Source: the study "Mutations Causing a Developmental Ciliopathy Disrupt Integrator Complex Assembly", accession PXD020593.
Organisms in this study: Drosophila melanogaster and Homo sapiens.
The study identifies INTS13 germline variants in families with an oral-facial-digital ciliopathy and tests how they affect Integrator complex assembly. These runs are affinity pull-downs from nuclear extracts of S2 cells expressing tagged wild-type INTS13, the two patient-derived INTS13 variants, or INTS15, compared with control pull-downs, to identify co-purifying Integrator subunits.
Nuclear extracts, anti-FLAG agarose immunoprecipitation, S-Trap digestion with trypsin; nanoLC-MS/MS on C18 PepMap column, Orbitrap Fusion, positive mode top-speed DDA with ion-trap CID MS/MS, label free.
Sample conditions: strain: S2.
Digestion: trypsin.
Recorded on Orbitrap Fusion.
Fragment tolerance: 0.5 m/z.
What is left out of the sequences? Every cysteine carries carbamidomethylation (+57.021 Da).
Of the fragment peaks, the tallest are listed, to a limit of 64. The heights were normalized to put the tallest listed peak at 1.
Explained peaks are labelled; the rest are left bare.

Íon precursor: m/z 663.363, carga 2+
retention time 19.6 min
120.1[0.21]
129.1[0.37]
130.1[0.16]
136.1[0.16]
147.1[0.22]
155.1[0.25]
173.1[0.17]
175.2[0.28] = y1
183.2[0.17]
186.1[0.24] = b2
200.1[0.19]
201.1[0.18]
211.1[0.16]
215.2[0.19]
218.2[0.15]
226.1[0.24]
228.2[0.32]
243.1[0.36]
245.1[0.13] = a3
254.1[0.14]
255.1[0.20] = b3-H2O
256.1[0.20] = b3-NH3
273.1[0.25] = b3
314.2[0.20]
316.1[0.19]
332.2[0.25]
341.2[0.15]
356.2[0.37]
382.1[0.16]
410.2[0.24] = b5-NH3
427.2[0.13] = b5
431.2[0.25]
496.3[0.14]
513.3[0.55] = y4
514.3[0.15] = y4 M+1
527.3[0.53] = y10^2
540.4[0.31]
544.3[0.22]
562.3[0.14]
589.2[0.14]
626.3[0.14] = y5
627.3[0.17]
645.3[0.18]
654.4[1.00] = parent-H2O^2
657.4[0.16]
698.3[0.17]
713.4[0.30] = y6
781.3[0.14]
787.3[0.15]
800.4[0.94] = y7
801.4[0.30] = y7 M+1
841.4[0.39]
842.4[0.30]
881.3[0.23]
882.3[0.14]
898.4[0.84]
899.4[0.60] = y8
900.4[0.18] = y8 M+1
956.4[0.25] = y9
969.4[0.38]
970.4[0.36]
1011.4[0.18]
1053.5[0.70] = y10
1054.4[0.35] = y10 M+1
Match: QGSPGVSSLPQIR
Chance of being right: 0.99
Calculated mass: 1324.7099 Da
Matched intensity: 44%
Backbone bonds with an ion: 9 of 12
Neutral mass: 1324.711 Da